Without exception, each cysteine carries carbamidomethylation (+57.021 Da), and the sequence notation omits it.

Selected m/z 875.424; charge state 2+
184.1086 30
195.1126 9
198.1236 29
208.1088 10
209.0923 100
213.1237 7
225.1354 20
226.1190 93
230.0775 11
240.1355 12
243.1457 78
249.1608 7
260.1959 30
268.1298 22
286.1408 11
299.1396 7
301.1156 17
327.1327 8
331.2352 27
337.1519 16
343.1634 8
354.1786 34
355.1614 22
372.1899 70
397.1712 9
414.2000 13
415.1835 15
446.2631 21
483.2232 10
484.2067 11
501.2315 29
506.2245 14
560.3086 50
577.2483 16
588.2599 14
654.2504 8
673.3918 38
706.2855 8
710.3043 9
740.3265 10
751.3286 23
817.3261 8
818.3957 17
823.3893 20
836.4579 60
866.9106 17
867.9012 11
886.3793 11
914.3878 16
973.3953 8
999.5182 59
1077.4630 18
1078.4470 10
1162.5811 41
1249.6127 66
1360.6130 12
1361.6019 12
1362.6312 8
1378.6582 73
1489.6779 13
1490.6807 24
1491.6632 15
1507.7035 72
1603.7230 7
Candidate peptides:
1. NKEESYYYINDAIK, probability 99%
Intensity explained: 72% | Cleavages seen: 13 of 13 | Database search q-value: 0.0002 | Order not shown by the fragments: none
Interpreted peaks: 260.1959 (y2+), 331.2352 (y3+), 446.2631 (y4+), 560.3086 (y5+), 673.3918 (y6+), 836.4579 (y7+), 999.5182 (y8+), 1162.5811 (y9+), 1249.6127 (y10+), 1378.6582 (y11+), 1507.7035 (y12+), 818.3957 (y13++), 243.1457 (b2+), 372.1899 (b3+), 501.2315 (b4+), 588.2599 (b5+), 751.3286 (b6+), 914.3878 (b7+), 1077.4630 (b8+), 710.3043 (b11++), 1603.7230 (b13+), 1489.6779 (y12-H2O+), 1490.6807 (y12-NH3+), 225.1354 (b2-H2O+), 226.1190 (b2-NH3+), 354.1786 (b3-H2O+), 355.1614 (b3-NH3+), 483.2232 (b4-H2O+), 484.2067 (b4-NH3+), 866.9106 (precursor-NH3++), 230.0775 (internal ND), 299.1396 (internal YY-CO), 301.1156 (internal NDA), 327.1327 (internal YY), 343.1634 (internal IND), 414.2000 (internal INDA), 506.2245 (internal YIND)

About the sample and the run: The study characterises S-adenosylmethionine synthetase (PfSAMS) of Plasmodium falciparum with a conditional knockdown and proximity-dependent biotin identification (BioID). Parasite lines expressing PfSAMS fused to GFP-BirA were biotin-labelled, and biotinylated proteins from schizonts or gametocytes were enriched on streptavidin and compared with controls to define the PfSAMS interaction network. Biotin labelling (50 µM); streptavidin bead enrichment; SP3 tryptic digestion; nanoLC on HSS-T3 C18 with a 40-min gradient; Orbitrap Exploris 480 positive-mode DDA Top10; label-free quantification in MaxQuant; three technical replicates. Conditions of this sample: organism: Plasmodium falciparum; strain: NF54; extract: streptavidin pull-down of biotinylated proteins; method: nanoLC-MS/MS Orbitrap Exploris 480 DDA positive mode. Enzymatic digestion was performed using trypsin. Fragmentation method: HCD.